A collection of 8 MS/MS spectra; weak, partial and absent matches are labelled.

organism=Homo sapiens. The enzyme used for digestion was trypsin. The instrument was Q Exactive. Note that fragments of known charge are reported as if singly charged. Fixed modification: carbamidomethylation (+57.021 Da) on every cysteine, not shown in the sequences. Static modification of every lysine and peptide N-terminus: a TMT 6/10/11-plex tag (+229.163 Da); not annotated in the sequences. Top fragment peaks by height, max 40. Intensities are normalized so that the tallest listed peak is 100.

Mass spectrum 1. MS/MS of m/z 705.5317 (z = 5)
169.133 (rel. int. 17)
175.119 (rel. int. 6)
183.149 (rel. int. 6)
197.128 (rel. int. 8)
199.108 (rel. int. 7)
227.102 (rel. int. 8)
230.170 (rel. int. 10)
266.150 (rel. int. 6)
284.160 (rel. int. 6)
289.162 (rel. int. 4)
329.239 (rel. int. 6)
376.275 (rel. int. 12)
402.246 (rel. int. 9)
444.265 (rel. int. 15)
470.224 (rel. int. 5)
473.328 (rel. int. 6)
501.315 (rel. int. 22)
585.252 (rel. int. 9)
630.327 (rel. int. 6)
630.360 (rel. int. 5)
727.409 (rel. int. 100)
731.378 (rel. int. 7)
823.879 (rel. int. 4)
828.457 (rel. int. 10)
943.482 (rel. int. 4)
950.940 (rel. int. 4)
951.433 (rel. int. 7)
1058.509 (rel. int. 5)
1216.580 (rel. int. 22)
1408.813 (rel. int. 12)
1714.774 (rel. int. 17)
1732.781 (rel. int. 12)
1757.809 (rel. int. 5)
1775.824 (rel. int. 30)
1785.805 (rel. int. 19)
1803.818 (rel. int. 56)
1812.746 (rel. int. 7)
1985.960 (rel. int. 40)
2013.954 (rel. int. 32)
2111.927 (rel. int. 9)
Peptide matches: {"VDGETAS(+79.97)DSESRAESAPLPVSADDTPEVLNR": "possible", "VDGETASDS(+79.97)ESRAESAPLPVSADDTPEVLNR": "unlikely", "VDGETASDSES(+79.97)RAESAPLPVSADDTPEVLNR": "unlikely", "VDGETASDSESRAES(+79.97)APLPVSADDTPEVLNR": "unlikely"}
Localization is not certain.
Explained peaks for the leading candidate:
- 169.133: int(PV-CO)
- 175.119: y1
- 197.128: int(PV)
- 199.108: int(TP)
- 227.102: int(PE)
- 230.170: whole tag
- 266.150: int(PVS-H2O)
- 284.160: int(PVS)
- 289.162: y2
- 329.239: b1
- 402.246: y3
- 444.265: b2
- 470.224: int(PVSAD)
- 501.315: y4
- 585.252: int(PVSADD)
- 630.327: b4
- 630.360: y5
- 727.409: y6
- 731.378: b5
- 828.457: y7
- 943.482: y8
- 950.940: b17-H3PO4^2
- 951.433: b17-H3PO4^2 M+1
- 1058.509: y9
- 1216.580: y11
- 1732.781: b15-H3PO4
- 1803.818: b16-H3PO4
- 1812.746: b15-H2O
- 2013.954: b18-H3PO4
- 2111.927: b18

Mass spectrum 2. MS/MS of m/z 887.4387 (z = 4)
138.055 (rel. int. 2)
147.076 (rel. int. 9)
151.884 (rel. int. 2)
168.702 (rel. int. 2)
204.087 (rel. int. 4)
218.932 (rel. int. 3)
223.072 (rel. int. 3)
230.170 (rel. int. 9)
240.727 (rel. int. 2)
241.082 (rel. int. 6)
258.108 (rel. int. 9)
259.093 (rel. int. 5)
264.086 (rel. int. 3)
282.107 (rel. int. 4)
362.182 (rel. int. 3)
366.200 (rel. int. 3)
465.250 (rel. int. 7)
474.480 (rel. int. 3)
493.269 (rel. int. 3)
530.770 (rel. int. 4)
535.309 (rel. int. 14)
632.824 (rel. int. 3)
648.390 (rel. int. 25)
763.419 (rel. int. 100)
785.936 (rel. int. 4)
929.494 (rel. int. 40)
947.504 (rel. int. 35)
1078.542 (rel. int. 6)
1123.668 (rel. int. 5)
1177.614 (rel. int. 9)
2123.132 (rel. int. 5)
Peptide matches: {"YAAIDPSMVSAEELEVQKGSLGIS(+79.97)QEEQ": "possible", "YAAIDPSMVSAEELEVQKGS(+79.97)LGISQEEQ": "possible", "YAAIDPSMVS(+79.97)AEELEVQKGSLGISQEEQ": "unlikely"}
Localization is not certain.
Explained peaks for the leading candidate:
- 147.076: y1
- 230.170: whole tag
- 258.108: y2-H2O
- 259.093: y2-NH3
- 535.309: b3
- 648.390: b4
- 763.419: b5
- 929.494: b7-H2O
- 947.504: b7
- 1078.542: b8
- 1177.614: b9

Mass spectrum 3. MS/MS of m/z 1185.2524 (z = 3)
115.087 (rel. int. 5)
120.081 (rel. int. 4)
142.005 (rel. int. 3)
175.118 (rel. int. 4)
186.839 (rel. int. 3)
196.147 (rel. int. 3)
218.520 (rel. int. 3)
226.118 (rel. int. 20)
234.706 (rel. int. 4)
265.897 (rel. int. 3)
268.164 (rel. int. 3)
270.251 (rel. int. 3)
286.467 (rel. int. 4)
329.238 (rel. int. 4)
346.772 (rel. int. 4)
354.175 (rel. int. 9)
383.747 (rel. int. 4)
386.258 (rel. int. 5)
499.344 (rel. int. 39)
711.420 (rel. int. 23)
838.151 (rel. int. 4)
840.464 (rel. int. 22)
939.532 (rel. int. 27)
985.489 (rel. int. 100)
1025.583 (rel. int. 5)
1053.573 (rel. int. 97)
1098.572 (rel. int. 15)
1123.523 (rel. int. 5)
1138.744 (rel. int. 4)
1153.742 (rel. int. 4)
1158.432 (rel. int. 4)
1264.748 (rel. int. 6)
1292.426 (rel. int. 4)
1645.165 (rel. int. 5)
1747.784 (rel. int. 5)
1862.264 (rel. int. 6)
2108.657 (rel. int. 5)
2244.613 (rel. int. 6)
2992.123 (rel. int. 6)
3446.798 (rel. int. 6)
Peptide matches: {"VGLPDEVNPQQAESLGFQSDDLPQFQYFR": "probable"}
Explained peaks:
- 120.081: F immonium
- 175.118: y1
- 226.118: int(PQ)
- 268.164: int(GLP)
- 329.238: b1
- 354.175: int(PQQ)
- 386.258: b2
- 499.344: b3
- 711.420: b5
- 840.464: b6
- 939.532: b7
- 985.489: y7
- 1025.583: a8
- 1053.573: b8
- 1098.572: y8
- 1747.784: y14

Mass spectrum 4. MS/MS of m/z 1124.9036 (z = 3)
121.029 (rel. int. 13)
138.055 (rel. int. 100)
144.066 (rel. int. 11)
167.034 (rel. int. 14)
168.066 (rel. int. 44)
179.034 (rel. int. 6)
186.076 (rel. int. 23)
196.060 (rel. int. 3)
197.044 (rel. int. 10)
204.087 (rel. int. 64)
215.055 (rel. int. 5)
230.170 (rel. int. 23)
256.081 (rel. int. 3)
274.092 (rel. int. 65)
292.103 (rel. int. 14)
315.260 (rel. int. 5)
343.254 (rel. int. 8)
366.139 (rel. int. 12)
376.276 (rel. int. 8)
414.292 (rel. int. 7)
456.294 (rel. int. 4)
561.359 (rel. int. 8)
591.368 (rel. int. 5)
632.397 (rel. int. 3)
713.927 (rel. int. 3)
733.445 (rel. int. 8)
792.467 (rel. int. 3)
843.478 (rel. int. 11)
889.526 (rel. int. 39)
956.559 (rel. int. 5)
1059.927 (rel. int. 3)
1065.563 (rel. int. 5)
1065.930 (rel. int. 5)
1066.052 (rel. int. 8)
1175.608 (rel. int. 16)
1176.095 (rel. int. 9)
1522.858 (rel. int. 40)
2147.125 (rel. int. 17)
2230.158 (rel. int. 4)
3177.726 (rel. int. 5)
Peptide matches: {"LSGINEIPRPFS(+79.97)PPVTSNTS(+79.97)PPPAAPLAR": "possible", "LSGINEIPRPFS(+79.97)PPVTS(+79.97)NTSPPPAAPLAR": "unlikely", "LSGINEIPRPFS(+79.97)PPVTSNT(+79.97)SPPPAAPLAR": "unlikely", "LSGINEIPRPFS(+79.97)PPVT(+79.97)SNTSPPPAAPLAR": "unlikely"}
Localization is not certain.
Explained peaks for the leading candidate:
- 230.170: whole tag
- 315.260: a1
- 343.254: b1
- 456.294: y4
- 792.467: y8
- 843.478: b6
- 889.526: y9
- 956.559: b7
- 1522.858: b12-H3PO4

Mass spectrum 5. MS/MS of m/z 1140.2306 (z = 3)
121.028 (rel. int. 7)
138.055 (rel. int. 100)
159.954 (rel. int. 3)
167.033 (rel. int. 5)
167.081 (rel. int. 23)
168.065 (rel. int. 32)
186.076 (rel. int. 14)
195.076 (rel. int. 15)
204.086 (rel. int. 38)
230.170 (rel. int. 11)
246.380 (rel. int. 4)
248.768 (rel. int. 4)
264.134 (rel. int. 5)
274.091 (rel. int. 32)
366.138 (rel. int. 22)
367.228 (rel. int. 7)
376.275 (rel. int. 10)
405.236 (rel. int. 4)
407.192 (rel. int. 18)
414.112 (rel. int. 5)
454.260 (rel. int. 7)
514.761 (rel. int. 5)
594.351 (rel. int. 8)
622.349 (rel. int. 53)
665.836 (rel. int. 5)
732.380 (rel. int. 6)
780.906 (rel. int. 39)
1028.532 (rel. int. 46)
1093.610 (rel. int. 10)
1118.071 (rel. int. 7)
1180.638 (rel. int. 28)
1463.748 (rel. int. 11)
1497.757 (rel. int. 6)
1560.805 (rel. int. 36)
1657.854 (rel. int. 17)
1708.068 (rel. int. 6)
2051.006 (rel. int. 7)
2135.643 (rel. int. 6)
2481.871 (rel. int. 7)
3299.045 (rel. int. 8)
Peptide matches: {"HSPAPPPDPGFPAPS(+79.97)PPPADSPSEGFSLK": "probable"}
Explained peaks:
- 230.170: whole tag
- 367.228: b1
- 376.275: y1
- 407.192: int(PPPD)
- 454.260: b2
- 594.351: a4
- 622.349: b4
- 732.380: y12^2
- 780.906: y13^2
- 1028.532: b8
- 1093.610: y8
- 1180.638: y9
- 1463.748: y12
- 1497.757: b13
- 1560.805: y13
- 1657.854: y14

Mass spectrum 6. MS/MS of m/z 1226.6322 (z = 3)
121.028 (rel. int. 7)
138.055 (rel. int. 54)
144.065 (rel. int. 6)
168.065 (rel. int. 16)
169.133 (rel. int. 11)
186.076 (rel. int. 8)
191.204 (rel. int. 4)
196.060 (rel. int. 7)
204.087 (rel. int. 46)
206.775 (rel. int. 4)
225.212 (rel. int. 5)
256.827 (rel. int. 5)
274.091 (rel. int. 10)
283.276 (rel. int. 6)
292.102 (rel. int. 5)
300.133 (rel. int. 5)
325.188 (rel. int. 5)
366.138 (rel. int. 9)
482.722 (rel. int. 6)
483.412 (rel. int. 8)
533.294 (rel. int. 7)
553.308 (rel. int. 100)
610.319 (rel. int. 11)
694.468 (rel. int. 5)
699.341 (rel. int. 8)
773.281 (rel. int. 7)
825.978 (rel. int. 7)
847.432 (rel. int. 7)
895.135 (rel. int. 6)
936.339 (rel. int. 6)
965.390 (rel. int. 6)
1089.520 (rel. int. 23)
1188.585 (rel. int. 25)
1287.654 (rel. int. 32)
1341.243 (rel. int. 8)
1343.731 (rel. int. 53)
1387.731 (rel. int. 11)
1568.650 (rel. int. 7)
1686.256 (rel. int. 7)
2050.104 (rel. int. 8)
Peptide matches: {"ATMAQNENVVVQPVVAENIPVIPLSDS(+79.97)PPPSR": "possible", "ATMAQNENVVVQPVVAENIPVIPLS(+79.97)DSPPPSR": "unlikely"}
Localization is not certain.
Explained peaks for the leading candidate:
- 325.188: int(VQP)
- 533.294: b3
- 553.308: y5
- 610.319: int(PVVAEN)
- 1089.520: b8
- 1188.585: b9
- 1287.654: b10
- 1343.731: y13-H3PO4

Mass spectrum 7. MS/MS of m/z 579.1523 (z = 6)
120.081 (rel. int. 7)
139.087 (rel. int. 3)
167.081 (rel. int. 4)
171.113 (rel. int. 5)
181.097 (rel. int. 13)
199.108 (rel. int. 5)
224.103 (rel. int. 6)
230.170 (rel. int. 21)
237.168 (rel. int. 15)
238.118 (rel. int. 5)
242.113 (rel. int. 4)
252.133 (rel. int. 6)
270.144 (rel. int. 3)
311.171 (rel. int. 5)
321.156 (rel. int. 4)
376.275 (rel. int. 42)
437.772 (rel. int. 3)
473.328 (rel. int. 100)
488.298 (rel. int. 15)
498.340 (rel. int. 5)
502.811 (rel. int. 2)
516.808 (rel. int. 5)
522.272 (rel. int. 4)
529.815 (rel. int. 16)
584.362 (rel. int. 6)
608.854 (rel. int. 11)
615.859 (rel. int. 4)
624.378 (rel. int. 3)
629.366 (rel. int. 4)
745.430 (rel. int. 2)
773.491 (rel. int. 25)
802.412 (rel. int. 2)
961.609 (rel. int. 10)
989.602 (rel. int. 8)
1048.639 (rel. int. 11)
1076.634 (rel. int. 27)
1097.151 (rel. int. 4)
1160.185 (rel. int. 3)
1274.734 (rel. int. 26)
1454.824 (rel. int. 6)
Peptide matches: {"KADTTTPTPTAILAPGSPAS(+79.97)PPGSLEPK": "possible", "KADTTTPTPTAILAPGS(+79.97)PASPPGSLEPK": "unlikely", "KADTTTPTPTAILAPGSPASPPGS(+79.97)LEPK": "unlikely"}
Localization is not certain.
Explained peaks for the leading candidate:
- 171.113: int(TP-CO)
- 181.097: int(TP-H2O)
- 199.108: int(TP)
- 224.103: int(PGS-H2O)
- 230.170: whole tag
- 237.168: y2^2
- 242.113: int(PGS)
- 252.133: int(PPG)
- 270.144: int(PTA)
- 376.275: y1
- 437.772: b4^2
- 473.328: y2
- 488.298: b5^2
- 529.815: b6-H2O^2
- 584.362: y3-H2O
- 773.491: b3
- 1048.639: a6
- 1076.634: b6
- 1274.734: b8
- 1454.824: b10-H2O

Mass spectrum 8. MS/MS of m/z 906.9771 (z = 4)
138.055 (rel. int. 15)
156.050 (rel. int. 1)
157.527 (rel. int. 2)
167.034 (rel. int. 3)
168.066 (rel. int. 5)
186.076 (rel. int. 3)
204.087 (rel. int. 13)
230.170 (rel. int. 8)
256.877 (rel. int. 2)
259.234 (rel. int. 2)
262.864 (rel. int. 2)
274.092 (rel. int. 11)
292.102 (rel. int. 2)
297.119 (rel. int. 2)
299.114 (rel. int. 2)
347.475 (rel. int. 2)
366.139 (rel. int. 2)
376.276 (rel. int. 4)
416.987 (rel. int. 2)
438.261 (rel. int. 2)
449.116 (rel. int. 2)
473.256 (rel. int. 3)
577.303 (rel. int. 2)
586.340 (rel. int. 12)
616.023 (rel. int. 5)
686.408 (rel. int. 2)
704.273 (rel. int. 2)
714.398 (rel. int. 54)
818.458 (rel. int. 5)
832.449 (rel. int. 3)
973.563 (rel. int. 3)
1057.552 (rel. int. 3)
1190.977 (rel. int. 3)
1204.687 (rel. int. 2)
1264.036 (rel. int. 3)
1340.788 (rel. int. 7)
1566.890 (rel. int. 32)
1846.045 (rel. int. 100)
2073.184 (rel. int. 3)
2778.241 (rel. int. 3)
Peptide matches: {"ENLQPQSSGVQGQVPIS(+79.97)PEPLQRPEMLK": "probable"}
Explained peaks:
- 230.170: whole tag
- 376.276: y1
- 473.256: b2
- 586.340: b3
- 686.408: a4
- 714.398: b4
- 818.458: y12-H3PO4^2
- 1340.788: y9
- 1566.890: y11
- 1846.045: y14-H3PO4
- 2073.184: y16-H3PO4